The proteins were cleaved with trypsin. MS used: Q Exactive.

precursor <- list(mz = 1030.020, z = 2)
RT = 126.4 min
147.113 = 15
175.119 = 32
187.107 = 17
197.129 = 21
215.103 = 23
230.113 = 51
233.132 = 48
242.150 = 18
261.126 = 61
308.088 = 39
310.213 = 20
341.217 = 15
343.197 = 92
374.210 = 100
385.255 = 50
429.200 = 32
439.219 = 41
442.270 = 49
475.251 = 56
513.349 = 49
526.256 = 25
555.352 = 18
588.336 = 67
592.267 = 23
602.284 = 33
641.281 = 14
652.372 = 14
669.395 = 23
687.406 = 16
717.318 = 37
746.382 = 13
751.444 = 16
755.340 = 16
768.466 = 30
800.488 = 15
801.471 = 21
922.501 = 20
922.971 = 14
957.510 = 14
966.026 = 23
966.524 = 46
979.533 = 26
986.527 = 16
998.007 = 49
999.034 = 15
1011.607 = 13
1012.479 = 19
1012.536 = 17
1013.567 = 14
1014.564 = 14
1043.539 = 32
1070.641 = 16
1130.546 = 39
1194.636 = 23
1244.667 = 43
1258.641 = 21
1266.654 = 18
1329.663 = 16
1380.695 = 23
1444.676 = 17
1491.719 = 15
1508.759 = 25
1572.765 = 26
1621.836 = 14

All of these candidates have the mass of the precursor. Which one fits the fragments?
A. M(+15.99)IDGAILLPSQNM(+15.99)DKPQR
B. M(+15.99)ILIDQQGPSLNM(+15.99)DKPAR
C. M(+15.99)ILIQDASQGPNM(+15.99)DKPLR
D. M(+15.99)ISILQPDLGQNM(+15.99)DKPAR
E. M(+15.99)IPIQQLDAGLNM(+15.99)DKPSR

Answer: C
b and y ion matches: 3 for A, 5 for B, 11 for C, 2 for D and 3 for E.

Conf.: confident, 99%
Labelled peaks:
374.210,b3
261.126,b2
385.255,y3
513.349,y4
233.132,a2
1043.539,y9
175.119,y1
1572.765,y14
979.533,y9-CH4SO
1380.695,y13-CH4SO
1258.641,y11
197.129,b2-CH4SO
310.213,b3-CH4SO
1444.676,y13
986.527,y8
1329.663,y12
1621.836,y15-CH4SO